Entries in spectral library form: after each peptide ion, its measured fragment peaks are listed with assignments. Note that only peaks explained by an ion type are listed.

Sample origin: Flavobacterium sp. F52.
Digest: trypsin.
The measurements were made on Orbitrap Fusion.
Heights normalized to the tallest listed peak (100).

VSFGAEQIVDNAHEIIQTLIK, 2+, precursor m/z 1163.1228
    1154.621 = 100 "p-NH3++"
    832.417 = 82 "b8"
    719.335 = 79 "b7"
    932.499 = 58 "y16++"
    715.468 = 48 "y6"
    1070.081 = 44 "y19++"
    976.988 = 42 "b18++"
    474.332 = 40 "y4"
    968.484 = 38 "b18-NH3++"
    602.385 = 34 "y5"
    814.410 = 32 "b8-H2O"
    260.201 = 31 "y2"
    828.546 = 28 "y7"
    1154.123 = 27 "p-H2O++"
    1231.581 = 26 "b12"
    591.269 = 26 "b6"
    1094.657 = 25 "y9"
    967.980 = 23 "b18-H2O++"
    1025.018 = 21 "b19-NH3++"
    1113.585 = 21 "y20++"
    1090.076 = 20 "b20++"
    804.423 = 19 "a8"
    1165.701 = 19 "y10"
    462.235 = 17 "b5"
    926.457 = 16 "b17++"
    1279.749 = 16 "y11"
    931.498 = 15 "b9"
    444.221 = 15 "b5-H2O"
    859.481 = 15 "y15-NH3++"
    573.265 = 14 "b6-H2O"
    1033.534 = 13 "b19++"
    1081.552 = 11 "b20-NH3++"
    803.960 = 10 "y14++"
    957.593 = 10 "y8"
    924.013 = 10 "y16-NH3++"
    456.282 = 10 "int IIQT"
    316.163 = 9 "b3-H2O"
    968.035 = 9 "y17++"
    701.319 = 8 "b7-H2O"
    913.471 = 8 "b9-H2O"
Conf.: confident

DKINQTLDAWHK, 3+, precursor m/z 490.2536
    656.313 = 100 "y5"
    769.395 = 37 "y6"
    700.359 = 30 "b6"
    471.255 = 22 "b4"
    683.333 = 22 "b6-NH3"
    682.350 = 15 "b6-H2O"
    284.172 = 14 "y2"
    541.288 = 12 "y4"
    599.311 = 10 "b5"
    470.243 = 8 "y3"
    357.212 = 8 "b3"
    484.249 = 8 "p-H2O+++"
    582.284 = 7 "b5-NH3"
    638.302 = 7 "y5-H2O"
    672.362 = 7 "a6"
    328.661 = 7 "y5++"
    324.145 = 6 "int WH"
    320.148 = 6 "y5-NH3++"
    571.320 = 4 "a5"
    291.647 = 4 "b5-NH3++"
    339.201 = 4 "b3-H2O"
    226.123 = 4 "b2-H2O"
    456.230 = 4 "b8-NH3++"
    457.241 = 4 "int INQT"
    870.441 = 4 "y7"
    661.820 = 3 "b11++"
    581.305 = 3 "b5-H2O"
Conf.: confident